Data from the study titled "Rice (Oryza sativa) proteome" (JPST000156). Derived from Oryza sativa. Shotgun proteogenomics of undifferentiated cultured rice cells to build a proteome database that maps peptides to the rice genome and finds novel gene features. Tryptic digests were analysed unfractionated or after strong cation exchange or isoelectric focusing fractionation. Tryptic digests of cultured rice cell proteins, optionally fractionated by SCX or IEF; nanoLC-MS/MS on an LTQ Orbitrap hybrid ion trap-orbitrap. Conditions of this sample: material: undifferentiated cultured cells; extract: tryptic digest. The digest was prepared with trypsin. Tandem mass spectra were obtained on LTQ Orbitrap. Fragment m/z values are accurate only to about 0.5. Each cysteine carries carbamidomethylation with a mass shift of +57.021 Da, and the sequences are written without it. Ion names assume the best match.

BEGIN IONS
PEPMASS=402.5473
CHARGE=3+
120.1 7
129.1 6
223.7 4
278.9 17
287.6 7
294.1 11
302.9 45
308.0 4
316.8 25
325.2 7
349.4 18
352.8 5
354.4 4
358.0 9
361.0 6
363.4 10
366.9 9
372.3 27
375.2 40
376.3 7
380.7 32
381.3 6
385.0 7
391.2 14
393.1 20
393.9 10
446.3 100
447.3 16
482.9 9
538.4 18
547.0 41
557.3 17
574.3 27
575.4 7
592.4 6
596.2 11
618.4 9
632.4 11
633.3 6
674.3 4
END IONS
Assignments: 120.1 F immonium, 129.1 y1-H2O, 223.7 y5++, 287.6 y6++, 316.8 b5++, 375.2 y4, 376.3 y4 isotope, 380.7 b6++, 446.3 y5, 447.3 y5 isotope, 482.9 y9++, 547.0 y10++, 557.3 y6-NH3, 574.3 y6, 575.4 y6 isotope, 632.4 b5, 633.3 b5 isotope
Candidate: LKNEFQAGNGK, high, 99%
Modified residues: none
Chemical formula: C52H84N16O17
Mass error: +0.0 ppm
Matched intensity: 57%
Backbone bonds with an ion: 5 of 10
Measured neutral mass: 1204.620 Da